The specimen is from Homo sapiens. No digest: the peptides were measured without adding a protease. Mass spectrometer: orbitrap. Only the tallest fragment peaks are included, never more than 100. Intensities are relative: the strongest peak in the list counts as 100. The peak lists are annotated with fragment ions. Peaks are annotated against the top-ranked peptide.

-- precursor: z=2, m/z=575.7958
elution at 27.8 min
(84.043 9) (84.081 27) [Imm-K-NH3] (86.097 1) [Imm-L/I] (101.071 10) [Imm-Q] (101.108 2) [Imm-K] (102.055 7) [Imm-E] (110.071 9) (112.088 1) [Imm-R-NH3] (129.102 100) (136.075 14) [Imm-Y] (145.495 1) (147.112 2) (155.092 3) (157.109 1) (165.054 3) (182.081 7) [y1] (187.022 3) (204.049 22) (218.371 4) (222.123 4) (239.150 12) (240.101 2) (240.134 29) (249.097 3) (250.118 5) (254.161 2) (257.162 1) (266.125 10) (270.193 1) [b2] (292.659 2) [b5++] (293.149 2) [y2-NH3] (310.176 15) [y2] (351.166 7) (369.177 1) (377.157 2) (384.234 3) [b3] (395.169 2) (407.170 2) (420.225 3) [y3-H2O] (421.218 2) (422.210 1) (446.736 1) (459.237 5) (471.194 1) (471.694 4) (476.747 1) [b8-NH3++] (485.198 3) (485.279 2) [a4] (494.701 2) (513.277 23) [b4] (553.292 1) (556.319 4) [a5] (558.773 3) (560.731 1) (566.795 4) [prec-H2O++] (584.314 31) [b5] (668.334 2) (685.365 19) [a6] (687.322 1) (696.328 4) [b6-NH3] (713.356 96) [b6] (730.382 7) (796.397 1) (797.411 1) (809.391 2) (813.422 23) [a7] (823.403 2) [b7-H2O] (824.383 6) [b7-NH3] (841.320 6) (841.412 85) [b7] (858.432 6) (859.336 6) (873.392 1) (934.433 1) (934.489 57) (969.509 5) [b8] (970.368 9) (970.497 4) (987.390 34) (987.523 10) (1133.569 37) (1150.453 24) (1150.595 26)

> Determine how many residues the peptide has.
Residue count: 9.

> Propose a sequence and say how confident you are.
#1 RLNEAEQKY (confidence 99%)

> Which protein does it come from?
Structural maintenance of chromosomes protein 6 (SMC6, Q96SB8), residues 317 to 325.

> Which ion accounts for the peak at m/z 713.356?
m/z 713.356: b6, the first 6 residues (RLNEAE), charge 1+.

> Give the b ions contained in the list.
b2, b3, b4, b5, b6, b7 and b8.

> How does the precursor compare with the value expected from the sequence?
The computed m/z is 575.7962; the error is therefore -0.7 ppm.